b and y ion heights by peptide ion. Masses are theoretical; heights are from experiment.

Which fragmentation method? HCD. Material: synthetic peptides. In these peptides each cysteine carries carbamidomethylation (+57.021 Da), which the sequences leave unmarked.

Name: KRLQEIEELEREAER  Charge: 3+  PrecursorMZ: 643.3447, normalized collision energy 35
175.119:100 = y1
330.675:17 = y5²⁺
375.199:15 = y3
449.261:6 = b7²⁺
451.738:41 = y7²⁺
504.241:17 = y4
513.783:9 = b8²⁺
516.259:42 = y8²⁺
637.323:28 = y10²⁺
655.389:24 = b5
701.844:7 = y11²⁺
712.896:11 = b11²⁺
765.873:22 = y12²⁺
777.418:7 = b12²⁺
822.415:52 = y13²⁺
877.458:48 = b14²⁺
897.515:16 = b7
1026.558:18 = b8

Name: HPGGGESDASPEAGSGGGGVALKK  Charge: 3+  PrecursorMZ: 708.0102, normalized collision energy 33
147.113:11 = y1
235.119:57 = b2
268.117:2 = b6²⁺
275.208:16 = y2
292.140:2 = b3
349.162:2 = b4
365.235:3 = y8²⁺
369.146:6 = b8²⁺
388.292:7 = y3
393.745:9 = y9²⁺
404.665:6 = b9²⁺
437.261:16 = y10²⁺
448.181:8 = b10²⁺
459.329:13 = y4
465.772:15 = y11²⁺
496.707:6 = b11²⁺
501.291:18 = y12²⁺
535.226:7 = b6
558.397:2 = y5
561.228:7 = b12²⁺
565.812:2 = y13²⁺
596.747:3 = b13²⁺
614.338:82 = y14²⁺
622.258:5 = b7
625.258:2 = b14²⁺
657.854:8 = y15²⁺
672.440:8 = y7
729.462:15 = y8
737.285:20 = b8
786.483:35 = y9
794.402:10 = y18²⁺
808.322:34 = b9
873.515:29 = y10
895.354:100 = b10
915.945:3 = y21²⁺
930.537:73 = y11
944.456:8 = y22²⁺
988.459:2 = b23²⁺
992.982:8 = y23²⁺
1001.574:48 = y12
1121.449:11 = b12
1130.616:14 = y13
1192.487:5 = b13
1227.669:30 = y14
1249.508:2 = b14
1314.701:4 = y15

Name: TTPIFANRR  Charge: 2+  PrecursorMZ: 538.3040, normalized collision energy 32
175.119:47 = y1
203.103:12 = b2
437.256:100 = y7²⁺
487.780:9 = y8²⁺
516.300:32 = y4
663.369:9 = y5
776.453:4 = y6
873.505:33 = y7
901.489:30 = b8

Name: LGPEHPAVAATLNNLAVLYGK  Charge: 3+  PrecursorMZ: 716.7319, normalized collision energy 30
147.113:17 = y1
171.113:18 = b2
204.134:49 = y2
268.166:14 = b3
367.198:63 = y3
401.216:9 = b8²⁺
436.735:17 = b9²⁺
439.261:8 = y8²⁺
472.253:12 = b10²⁺
480.282:55 = y4
522.777:19 = b11²⁺
534.267:25 = b5
579.350:33 = y5
631.320:11 = b6
636.341:11 = b13²⁺
650.387:100 = y6
693.362:36 = b14²⁺
702.357:15 = b7
749.904:29 = b15²⁺
763.471:29 = y7
785.423:13 = b16²⁺
801.425:30 = b8
872.462:30 = b9
877.514:38 = y8
943.500:53 = b10
991.557:94 = y9
1001.541:11 = b20²⁺
1044.547:35 = b11
1104.641:19 = y10
1205.689:14 = y11
1271.674:10 = b13

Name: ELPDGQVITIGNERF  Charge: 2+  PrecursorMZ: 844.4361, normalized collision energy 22
166.086:1 = y1
243.134:3 = b2
322.187:1 = y2
340.187:1 = b3
451.230:1 = y3
455.214:1 = b4
512.235:1 = b5
565.273:2 = y4
617.333:1 = y11²⁺
622.294:21 = y5
640.294:2 = b6
723.373:100 = y13²⁺
735.378:5 = y6
739.362:5 = b7
761.897:1 = b14²⁺
779.915:2 = y14²⁺
836.426:18 = y7
852.446:5 = b8
949.510:12 = y8
953.494:2 = b9
1048.579:7 = y9
1066.578:2 = b10
1123.599:1 = b11
1176.637:1 = y10
1233.659:2 = y11
1348.686:1 = y12
1445.738:3 = y13

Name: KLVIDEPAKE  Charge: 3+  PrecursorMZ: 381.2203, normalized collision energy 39
148.060:87 = y1
222.626:36 = y4²⁺
242.186:31 = b2
276.155:100 = y2
341.255:68 = b3
347.193:61 = y3
444.245:61 = y4
454.339:22 = b4
569.366:19 = b5